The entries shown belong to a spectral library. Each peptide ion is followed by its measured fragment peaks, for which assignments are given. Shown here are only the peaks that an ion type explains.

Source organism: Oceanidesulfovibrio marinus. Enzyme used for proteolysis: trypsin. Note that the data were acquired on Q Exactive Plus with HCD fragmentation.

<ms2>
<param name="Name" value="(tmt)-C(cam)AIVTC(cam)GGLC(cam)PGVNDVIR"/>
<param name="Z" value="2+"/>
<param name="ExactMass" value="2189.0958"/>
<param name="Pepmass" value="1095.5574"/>
<mzs>175.119 230.170 288.202 362.205 387.271 390.200 433.242 461.237 483.219 546.326 574.321 616.340 673.389 774.437 869.483 934.466 991.490 1029.513 1048.508 1086.550 1087.045 1161.594 1199.616 1256.640 1321.625 1416.669 1517.720 1616.786 1729.874 1800.907 1803.836</mzs>
<intensities>0.469 0.320 0.066 0.138 0.538 0.481 0.135 0.642 0.072 0.156 1.000 0.100 0.745 0.262 0.416 0.096 0.060 0.164 0.107 0.126 0.242 0.180 0.068 0.214 0.297 0.171 0.408 0.322 0.106 0.106 0.077</intensities>
<ion>"y1" "cleaved tag" "y2" "a1" "y3" "b1" "a2" "b2" "PGVND internal" "a3" "b3" "y5" "b4" "b5" "y8" "b6" "b7" "y9" "b8" "precursor-H2O^2+" "precursor-NH3^2+" "b9" "y11" "y12" "b10" "y13" "y14" "y15" "y16" "y17" "b15"</ion>
</ms2>
Estimated confidence: 0.99

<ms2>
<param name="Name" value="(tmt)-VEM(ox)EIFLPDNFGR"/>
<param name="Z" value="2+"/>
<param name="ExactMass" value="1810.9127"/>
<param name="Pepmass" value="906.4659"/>
<mzs>120.081 175.119 230.170 301.243 329.237 430.284 458.280 493.251 670.358 688.303 705.330 783.445 818.408 874.463 930.509 965.482 1043.593 1107.592 1255.678 1419.688</mzs>
<intensities>0.032 0.060 0.237 0.087 0.116 0.029 0.067 0.206 0.032 0.024 0.069 0.029 0.028 1.000 0.035 0.039 0.038 0.035 0.026 0.025</intensities>
<ion>"immonium F" "y1" "cleaved tag" "a1" "b1" "a2" "b2" "y4" "b4-CH4SO" "y6-NH3" "y6" "b5-CH4SO" "y7" "precursor-CH4SO^2+" "b6-CH4SO" "y8" "b7-CH4SO" "b7" "b9-CH4SO" "y12-CH4SO"</ion>
</ms2>
Estimated confidence: 0.99